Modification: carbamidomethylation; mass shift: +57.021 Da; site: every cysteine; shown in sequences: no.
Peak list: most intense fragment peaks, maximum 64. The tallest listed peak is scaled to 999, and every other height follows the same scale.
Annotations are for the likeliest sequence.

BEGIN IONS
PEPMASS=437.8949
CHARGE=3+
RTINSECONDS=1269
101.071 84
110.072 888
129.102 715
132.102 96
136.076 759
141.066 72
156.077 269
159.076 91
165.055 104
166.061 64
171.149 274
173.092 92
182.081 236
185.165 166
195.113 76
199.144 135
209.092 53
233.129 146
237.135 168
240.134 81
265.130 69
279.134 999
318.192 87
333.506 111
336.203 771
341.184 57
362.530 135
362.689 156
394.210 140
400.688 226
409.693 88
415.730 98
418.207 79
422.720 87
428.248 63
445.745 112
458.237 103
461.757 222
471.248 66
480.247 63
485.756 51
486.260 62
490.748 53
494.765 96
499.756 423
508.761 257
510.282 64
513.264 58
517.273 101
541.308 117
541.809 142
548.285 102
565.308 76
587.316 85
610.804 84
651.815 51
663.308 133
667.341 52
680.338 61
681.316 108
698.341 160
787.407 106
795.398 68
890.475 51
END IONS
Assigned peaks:
182.081	y1 +Y
279.134	y2 +P
199.144	b2 +VV
336.203	b3 +H
548.285	b5 +PD
517.273	b10^2
318.192	b3-H2O
415.730	b8-H2O^2
508.761	b10-NH3^2
171.149	a2
141.066	TG-H2O internal
159.076	TG internal
173.092	AT internal
237.135	VH internal
341.184	PDK internal
513.264	PDKAT internal
101.071	imm(Q)
110.072	imm(H)
136.076	imm(Y)
Shortlist:
- VVHPDKATGQPY: 0.90
Error: +0.7 ppm | Measured neutral mass: 1310.663 Da | Order taken from the database: P4-D5, K6-Q10

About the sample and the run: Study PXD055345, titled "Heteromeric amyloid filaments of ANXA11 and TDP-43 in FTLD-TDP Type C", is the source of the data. The sample originates from Homo sapiens. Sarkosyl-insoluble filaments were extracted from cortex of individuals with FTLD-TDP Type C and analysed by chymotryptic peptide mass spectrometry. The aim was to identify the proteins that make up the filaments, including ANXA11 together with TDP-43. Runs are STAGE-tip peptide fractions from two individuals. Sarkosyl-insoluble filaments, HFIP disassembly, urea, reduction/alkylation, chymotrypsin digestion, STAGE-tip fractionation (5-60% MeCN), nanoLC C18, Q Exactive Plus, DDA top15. Sample details: material: prefrontal cortex, sarkosyl-insoluble filament extract; clinical group: FTLD-TDP type C; extract: sarkosyl-insoluble, chymotrypsin digest; fraction: 2. Enzymatic digestion was performed using chymotrypsin. The spectra come from Q Exactive Plus, and fragmentation was by HCD.